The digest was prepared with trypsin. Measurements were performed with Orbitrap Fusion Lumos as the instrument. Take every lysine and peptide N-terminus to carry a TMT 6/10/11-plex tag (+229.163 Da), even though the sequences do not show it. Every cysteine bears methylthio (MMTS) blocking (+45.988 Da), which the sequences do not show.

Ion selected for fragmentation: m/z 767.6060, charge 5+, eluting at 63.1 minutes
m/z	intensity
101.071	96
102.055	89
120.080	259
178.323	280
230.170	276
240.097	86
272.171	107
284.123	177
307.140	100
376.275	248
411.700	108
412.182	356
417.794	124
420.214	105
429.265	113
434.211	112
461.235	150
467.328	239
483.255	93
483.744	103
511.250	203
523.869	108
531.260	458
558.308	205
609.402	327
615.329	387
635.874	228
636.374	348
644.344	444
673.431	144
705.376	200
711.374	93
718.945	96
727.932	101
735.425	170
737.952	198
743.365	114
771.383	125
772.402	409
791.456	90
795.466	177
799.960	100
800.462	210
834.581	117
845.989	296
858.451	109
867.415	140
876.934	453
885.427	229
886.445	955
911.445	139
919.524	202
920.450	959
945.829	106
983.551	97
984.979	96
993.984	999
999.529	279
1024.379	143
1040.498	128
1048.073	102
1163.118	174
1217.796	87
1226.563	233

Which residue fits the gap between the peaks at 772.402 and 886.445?
Gap: 114.043 | Match: asparagine (N) | Residue mass: 114.043

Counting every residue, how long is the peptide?
Length: 28 residues.

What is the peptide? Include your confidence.
GDELQNIPGEQVTEEQFTDEQGNIVTKK
Assignment confidence: high, 99%
Alternatives: none

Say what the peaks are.
376.275 is y1, 834.581 is y3, 417.794 is y3(2+), 467.328 is y4(2+), 523.869 is y5(2+), 1217.796 is y7, 609.402 is y7(2+), 673.431 is y8(2+), 737.952 is y9(2+), 795.466 is y10(2+), 845.989 is y11(2+), 919.524 is y12(2+), 983.551 is y13(2+), 1048.073 is y14(2+), 1163.118 is y16(2+), 945.829 is y21(3+), 531.260 is b3, 644.344 is b4, 772.402 is b5, 886.445 is b6, 999.529 is b7, 858.451 is a6, 284.123 is internal PGE, 412.182 is internal PGEQ, 511.250 is internal PGEQV, 101.071 is imm Q, 102.055 is imm E, 120.080 is imm F, 230.170 is whole tag

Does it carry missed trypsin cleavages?
1 left uncut: after K27.